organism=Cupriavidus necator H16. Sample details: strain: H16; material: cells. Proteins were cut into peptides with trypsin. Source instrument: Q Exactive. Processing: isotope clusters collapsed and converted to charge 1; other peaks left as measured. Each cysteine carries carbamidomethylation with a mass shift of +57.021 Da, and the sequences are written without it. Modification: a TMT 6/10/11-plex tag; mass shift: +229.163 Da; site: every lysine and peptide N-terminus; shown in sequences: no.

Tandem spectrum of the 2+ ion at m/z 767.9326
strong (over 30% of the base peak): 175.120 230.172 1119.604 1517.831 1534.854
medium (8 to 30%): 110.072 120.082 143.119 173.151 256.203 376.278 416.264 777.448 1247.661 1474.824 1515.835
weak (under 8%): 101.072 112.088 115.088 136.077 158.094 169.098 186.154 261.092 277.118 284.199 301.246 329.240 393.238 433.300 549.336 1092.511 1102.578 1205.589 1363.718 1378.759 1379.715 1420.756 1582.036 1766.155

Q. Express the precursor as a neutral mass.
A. The m/z less the proton mass (1.00728), all multiplied by 2, is 1533.851 Da.

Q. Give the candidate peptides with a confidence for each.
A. YRLDLNDQLR
P(correct): 0.99

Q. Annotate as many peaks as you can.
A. 101.072 immonium Q | 112.088 immonium R-NH3 | 136.077 immonium Y | 158.094 y1-NH3+ | 175.120 y1+ | 230.172 cleaved tag | 393.238 b1+ | 416.264 y3+ | 549.336 b2+ | 777.448 b4+ | 1102.578 b7-NH3+ | 1119.604 b7+ | 1247.661 b8+ | 1534.854 prec+

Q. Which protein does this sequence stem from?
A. DNA-directed RNA polymerase subunit beta (rpoB, Q0K606), residues 962 to 971.

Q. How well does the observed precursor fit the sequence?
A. Taking 767.9306 as the calculated m/z, the error equals +2.6 ppm.

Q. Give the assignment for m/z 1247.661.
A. m/z 1247.661 is b8+: the first 8 residues (YRLDLNDQ), charge 1+.